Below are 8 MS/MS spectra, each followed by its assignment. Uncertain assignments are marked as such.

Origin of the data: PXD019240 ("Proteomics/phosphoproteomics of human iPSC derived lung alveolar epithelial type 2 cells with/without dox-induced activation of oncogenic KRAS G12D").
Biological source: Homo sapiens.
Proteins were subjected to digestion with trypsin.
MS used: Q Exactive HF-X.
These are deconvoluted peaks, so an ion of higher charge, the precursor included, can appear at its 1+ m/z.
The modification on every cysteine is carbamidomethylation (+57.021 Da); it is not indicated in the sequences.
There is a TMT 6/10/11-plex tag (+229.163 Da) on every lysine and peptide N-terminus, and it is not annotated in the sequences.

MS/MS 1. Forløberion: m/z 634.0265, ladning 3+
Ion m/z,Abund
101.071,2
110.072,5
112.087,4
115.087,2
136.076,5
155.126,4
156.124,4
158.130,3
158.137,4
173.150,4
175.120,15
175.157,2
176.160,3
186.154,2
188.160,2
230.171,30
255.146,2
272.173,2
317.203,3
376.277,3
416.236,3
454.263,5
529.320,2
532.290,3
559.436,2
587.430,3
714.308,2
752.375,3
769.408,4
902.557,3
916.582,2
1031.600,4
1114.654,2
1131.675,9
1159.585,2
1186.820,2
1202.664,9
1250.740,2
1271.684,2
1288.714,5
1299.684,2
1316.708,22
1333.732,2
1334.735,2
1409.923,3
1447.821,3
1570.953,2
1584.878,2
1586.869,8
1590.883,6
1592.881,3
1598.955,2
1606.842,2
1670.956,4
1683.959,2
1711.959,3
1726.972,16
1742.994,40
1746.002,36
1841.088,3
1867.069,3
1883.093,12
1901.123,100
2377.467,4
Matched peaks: 175.120 (y1), 916.582 (y6), 1131.675 (y8), 1333.732 (y10), 317.203 (b1), 454.263 (b2), 769.408 (b5), 1114.654 (y8-NH3), 1316.708 (y10-NH3), 101.071 (imm. Q), 110.072 (imm. H), 112.087 (imm. R-NH3), 230.171 (whole tag), 1334.735 (y10 iso1)
Peptide call: SHISDQSPLSSKR (99%)
Share of listed intensity explained: 24% | Backbone bonds with an ion: 6 of 12 | Protein's organism: Homo sapiens

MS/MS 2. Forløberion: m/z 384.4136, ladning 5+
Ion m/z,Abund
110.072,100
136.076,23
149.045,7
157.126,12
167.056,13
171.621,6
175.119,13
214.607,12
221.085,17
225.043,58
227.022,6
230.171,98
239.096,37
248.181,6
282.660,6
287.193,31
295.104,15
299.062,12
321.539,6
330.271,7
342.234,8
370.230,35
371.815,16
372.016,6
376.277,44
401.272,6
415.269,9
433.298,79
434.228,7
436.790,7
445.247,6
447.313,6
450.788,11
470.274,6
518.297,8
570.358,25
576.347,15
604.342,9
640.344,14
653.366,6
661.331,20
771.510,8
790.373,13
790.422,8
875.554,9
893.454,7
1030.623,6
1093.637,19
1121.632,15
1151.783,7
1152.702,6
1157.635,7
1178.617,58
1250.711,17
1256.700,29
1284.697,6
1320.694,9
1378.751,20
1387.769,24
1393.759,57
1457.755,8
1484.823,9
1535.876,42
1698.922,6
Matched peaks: 376.277 (y1), 433.298 (y2), 570.358 (y3), 893.454 (y5), 1250.711 (y6), 1387.769 (y7), 1484.823 (y8), 287.193 (b1), 434.228 (b2), 370.230 (b2-CH4SO), 604.342 (b4-CH4SO), 1121.632 (b6-CH4SO), 1284.697 (b7-CH4SO), 110.072 (imm. H), 136.076 (imm. Y), 230.171 (whole tag)
Peptide call: GM[+15.9949]PHKCYHGK (99%)
Share of listed intensity explained: 44% | Backbone bonds with an ion: 8 of 9 | Protein's organism: Homo sapiens

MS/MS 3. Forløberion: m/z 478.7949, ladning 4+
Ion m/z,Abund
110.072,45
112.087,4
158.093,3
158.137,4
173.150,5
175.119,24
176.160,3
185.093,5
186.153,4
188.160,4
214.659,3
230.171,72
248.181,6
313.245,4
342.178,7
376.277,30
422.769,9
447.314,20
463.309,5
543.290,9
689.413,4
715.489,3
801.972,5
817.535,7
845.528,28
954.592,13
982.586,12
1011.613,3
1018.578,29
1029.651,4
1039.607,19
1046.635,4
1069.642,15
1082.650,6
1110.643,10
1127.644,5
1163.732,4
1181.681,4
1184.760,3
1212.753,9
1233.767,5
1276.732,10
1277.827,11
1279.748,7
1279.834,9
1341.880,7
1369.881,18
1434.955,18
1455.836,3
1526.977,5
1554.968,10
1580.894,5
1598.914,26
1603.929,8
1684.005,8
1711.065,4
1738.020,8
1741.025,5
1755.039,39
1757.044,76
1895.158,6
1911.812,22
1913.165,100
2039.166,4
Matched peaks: 175.119 (y1), 543.290 (y5), 715.489 (b3), 422.769 (b4++), 1369.881 (b7), 158.093 (y1-NH3), 342.178 (y3-NH3), 1341.880 (a7), 112.087 (imm. R-NH3), 230.171 (whole tag)
Peptide call: AGKEPAKPSPSR (90%)
Share of listed intensity explained: 18% | Backbone bonds with an ion: 4 of 11 | Protein's organism: Homo sapiens

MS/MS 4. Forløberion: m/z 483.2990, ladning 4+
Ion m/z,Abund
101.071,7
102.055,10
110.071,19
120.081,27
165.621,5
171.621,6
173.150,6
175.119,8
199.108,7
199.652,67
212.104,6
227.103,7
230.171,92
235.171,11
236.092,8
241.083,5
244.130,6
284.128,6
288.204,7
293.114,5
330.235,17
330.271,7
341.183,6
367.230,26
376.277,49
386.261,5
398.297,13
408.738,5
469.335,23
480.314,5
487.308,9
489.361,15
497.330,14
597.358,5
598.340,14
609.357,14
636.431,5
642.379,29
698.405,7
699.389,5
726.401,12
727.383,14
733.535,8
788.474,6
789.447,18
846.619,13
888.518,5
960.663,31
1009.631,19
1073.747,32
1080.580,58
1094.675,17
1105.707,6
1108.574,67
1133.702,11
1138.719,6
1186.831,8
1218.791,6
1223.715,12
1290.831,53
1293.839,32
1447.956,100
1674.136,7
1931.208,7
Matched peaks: 376.277 (y1), 489.361 (y2), 636.431 (y3), 367.230 (b1), 480.314 (b2), 609.357 (b3), 1094.675 (b5), 1223.715 (b6), 101.071 (imm. Q), 102.055 (imm. E), 110.071 (imm. H), 120.081 (imm. F), 230.171 (whole tag)
Peptide call: HLEQKEAFLK (99%)
Share of listed intensity explained: 26% | Backbone bonds with an ion: 8 of 9

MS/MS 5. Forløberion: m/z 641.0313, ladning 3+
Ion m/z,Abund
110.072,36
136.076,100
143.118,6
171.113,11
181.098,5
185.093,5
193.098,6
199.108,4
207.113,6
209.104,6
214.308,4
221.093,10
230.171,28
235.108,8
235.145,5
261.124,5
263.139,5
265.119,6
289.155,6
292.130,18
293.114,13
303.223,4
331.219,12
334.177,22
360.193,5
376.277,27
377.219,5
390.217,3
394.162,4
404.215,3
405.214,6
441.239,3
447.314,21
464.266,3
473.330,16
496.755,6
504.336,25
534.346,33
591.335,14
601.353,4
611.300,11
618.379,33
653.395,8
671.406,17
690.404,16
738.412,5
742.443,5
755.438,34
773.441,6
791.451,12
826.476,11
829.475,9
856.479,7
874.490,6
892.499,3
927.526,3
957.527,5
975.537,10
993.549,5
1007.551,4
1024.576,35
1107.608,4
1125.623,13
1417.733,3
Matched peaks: 376.277 (y1), 447.314 (y2), 534.346 (y3), 671.406 (y4), 742.443 (y5), 829.475 (y6), 331.219 (b1), 591.335 (b3), 690.404 (b4), 791.451 (b5), 892.499 (b6), 993.549 (b7), 653.395 (y4-H2O), 738.412 (y12-H2O++), 773.441 (b5-H2O), 874.490 (b6-H2O), 975.537 (b7-H2O), 303.223 (a1), 209.104 (internal AH), 235.145 (internal YV-CO), 261.124 (internal PY), 263.139 (internal YV), 360.193 (internal PYV), 110.072 (imm. H), 136.076 (imm. Y), 230.171 (whole tag)
Peptide call: TPYVTTTVSAHSAK (99%)
Share of listed intensity explained: 52% | Backbone bonds with an ion: 12 of 13 | Protein's organism: Homo sapiens

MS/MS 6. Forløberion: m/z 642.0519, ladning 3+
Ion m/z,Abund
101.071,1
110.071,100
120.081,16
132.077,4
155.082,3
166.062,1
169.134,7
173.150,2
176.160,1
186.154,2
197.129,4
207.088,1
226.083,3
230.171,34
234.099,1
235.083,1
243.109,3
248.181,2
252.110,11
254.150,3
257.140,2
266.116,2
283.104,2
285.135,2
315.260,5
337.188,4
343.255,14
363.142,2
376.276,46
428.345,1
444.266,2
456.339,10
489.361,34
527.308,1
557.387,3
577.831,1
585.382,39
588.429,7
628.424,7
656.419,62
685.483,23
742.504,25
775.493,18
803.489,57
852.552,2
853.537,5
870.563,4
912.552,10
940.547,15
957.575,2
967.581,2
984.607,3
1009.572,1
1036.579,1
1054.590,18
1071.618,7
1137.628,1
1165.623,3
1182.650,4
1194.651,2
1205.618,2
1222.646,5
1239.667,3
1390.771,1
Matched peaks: 376.276 (y1), 489.361 (y2), 588.429 (y3), 685.483 (y4), 742.504 (y5), 870.563 (y6), 984.607 (y7), 343.255 (b1), 456.339 (b2), 585.382 (b3), 656.419 (b4), 803.489 (b5), 940.547 (b6), 1054.590 (b7), 1182.650 (b8), 1239.667 (b9), 853.537 (y6-NH3), 967.581 (y7-NH3), 1036.579 (b7-H2O), 1165.623 (b8-NH3), 1222.646 (b9-NH3), 315.260 (a1), 428.345 (a2), 557.387 (a3), 628.424 (a4), 775.493 (a5), 912.552 (a6), 155.082 (internal GP), 169.134 (internal PV-CO), 197.129 (internal PV), 243.109 (internal NQ), 252.110 (internal HN), 254.150 (internal GPV), 257.140 (internal FH-CO), 285.135 (internal FH), 101.071 (imm. Q), 110.071 (imm. H), 120.081 (imm. F), 230.171 (whole tag)
Peptide call: LLEAFHNQGPVIK (99%)
Share of listed intensity explained: 92% | Backbone bonds with an ion: 12 of 12 | Protein's organism: Homo sapiens

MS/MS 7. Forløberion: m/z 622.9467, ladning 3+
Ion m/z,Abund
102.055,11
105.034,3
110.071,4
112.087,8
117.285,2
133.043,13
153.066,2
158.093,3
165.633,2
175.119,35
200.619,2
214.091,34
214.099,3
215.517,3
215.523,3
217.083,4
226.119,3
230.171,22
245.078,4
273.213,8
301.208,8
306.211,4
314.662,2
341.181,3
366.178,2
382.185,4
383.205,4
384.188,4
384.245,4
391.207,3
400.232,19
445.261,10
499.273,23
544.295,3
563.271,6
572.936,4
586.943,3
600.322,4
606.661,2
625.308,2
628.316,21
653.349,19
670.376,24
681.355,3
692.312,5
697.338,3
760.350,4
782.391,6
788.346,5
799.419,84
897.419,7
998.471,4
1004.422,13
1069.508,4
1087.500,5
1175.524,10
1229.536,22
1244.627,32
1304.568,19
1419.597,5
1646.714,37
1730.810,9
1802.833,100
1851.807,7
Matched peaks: 175.119 (y1), 628.316 (b4), 158.093 (y1-NH3), 1175.524 (y10-CH4SO), 600.322 (a4), 102.055 (imm. E), 112.087 (imm. R-NH3), 230.171 (whole tag)
Peptide call: DADPTEEQM[+15.9949]AETER (60%) or other (40%)

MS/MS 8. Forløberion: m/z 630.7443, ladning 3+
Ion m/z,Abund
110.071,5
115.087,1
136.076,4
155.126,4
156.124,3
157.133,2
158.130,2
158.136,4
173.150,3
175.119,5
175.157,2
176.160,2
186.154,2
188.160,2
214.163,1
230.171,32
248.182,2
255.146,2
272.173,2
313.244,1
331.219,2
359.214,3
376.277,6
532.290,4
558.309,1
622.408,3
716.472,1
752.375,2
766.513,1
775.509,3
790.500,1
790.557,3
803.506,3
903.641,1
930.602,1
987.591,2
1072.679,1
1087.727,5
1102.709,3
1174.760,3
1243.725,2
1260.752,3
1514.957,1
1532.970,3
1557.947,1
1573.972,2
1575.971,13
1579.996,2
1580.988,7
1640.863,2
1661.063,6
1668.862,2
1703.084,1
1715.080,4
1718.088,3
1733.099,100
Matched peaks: 376.277 (y1), 790.557 (y3), 903.641 (y4), 1087.727 (y6), 1174.760 (y7), 766.513 (y8++), 359.214 (b1), 716.472 (b2), 803.506 (b3), 987.591 (b5), 1514.957 (b8), 331.219 (a1), 775.509 (a3), 230.171 (whole tag)
Peptide call: EKSPSLGKK (90%)
Share of listed intensity explained: 23% | Backbone bonds with an ion: 6 of 8 | Protein's organism: Homo sapiens